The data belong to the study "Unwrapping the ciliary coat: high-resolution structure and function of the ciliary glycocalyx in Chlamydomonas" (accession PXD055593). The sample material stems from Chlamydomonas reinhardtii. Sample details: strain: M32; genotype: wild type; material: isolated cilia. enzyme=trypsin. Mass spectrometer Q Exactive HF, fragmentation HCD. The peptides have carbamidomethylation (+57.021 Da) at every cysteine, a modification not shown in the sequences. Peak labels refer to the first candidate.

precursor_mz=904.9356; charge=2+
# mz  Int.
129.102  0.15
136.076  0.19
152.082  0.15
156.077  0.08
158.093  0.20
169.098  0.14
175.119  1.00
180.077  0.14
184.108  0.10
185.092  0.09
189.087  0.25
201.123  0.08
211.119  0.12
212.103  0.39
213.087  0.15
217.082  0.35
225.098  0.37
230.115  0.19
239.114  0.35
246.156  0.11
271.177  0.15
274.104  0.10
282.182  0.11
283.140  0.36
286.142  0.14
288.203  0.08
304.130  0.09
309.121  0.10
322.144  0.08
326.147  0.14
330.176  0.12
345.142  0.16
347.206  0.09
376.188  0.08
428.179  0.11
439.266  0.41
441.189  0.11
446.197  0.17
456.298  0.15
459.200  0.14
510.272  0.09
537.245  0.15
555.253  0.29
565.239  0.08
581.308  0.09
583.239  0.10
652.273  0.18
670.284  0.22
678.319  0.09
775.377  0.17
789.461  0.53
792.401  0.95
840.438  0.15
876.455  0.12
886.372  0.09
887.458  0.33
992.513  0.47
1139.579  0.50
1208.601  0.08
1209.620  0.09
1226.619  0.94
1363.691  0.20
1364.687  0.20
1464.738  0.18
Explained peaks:
  175.119 y1
  246.156 y2
  347.206 y3
  510.272 y4
  581.308 y5
  792.401 y7
  992.513 y9
  1139.579 y10
  1226.619 y11
  1363.691 y12
  1464.738 y13
  217.082 b2
  345.142 b3
  446.197 b4
  583.239 b5
  670.284 b6
  158.093 y1-NH3
  330.176 y3-NH3
  678.319 y6-NH3
  775.377 y7-NH3
  887.458 y8-H2O
  1208.601 y11-H2O
  428.179 b4-H2O
  565.239 b5-H2O
  652.273 b6-H2O
  886.372 b8-H2O
  189.087 a2
  555.253 a5
  184.108 internal PN-CO
  201.123 internal SL
  211.119 internal TH-CO
  212.103 internal PN
  225.098 internal HS
  230.115 internal QT
  239.114 internal TH
  283.140 internal PNA
  304.130 internal SFS-H2O
  322.144 internal SFS
  326.147 internal THS
  459.200 internal HSFS
  136.076 imm Y
  1364.687 y12 isotope
Call: SEQTHSFSLPNAYTAR
Confidence: 99%
Chemical formula: C78H117N23O27
Calculated mass: 1807.8489 Da
Error: +4.3 ppm
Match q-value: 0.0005
Species: Chlamydomonas reinhardtii
Neutral mass: 1807.857 Da
Order not shown by the fragments: S1-E2, S8-L9, P10-N11